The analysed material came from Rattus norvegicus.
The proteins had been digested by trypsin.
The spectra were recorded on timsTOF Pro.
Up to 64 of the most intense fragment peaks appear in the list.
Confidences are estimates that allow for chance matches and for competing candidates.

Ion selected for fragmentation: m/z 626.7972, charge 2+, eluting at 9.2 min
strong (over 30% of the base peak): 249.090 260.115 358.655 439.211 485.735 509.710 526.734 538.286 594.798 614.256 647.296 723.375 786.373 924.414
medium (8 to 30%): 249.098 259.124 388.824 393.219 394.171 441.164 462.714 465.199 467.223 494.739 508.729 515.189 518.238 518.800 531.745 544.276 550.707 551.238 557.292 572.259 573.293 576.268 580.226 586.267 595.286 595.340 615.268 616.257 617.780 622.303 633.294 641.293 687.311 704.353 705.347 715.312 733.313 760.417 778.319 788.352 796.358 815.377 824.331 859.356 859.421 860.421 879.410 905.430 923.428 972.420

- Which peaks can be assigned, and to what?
  439.211	y3 +YEK
538.286	y4 +V
786.373	y6 +M[Oxidation]T
923.428	y7 +H
526.734	y8(2+) +E
576.268	y9(2+) +V
467.223	b4
614.256	b5 +M[Oxidation]
715.312	b6 +T
259.124	y2-NH3
622.303	y5-NH3
859.421	y7-CH4SO
905.430	y7-H2O
494.739	y8-CH4SO(2+)
544.276	y9-CH4SO(2+)
796.358	b7-H2O
586.267	a5
687.311	a6
594.798	precursor-CH4SO(2+)
617.780	precursor-H2O(2+)
515.189	int. EHM[Oxidation]T
860.421	y7-CH4SO iso1

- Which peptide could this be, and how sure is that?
  TVEHM[Oxidation]TVYEK
Confidence: 99%

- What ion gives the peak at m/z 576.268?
  Ion: y9(2+). m/z: 576.268. Corresponds to the last 9 residues (VEHMTVYEK), charge 2+.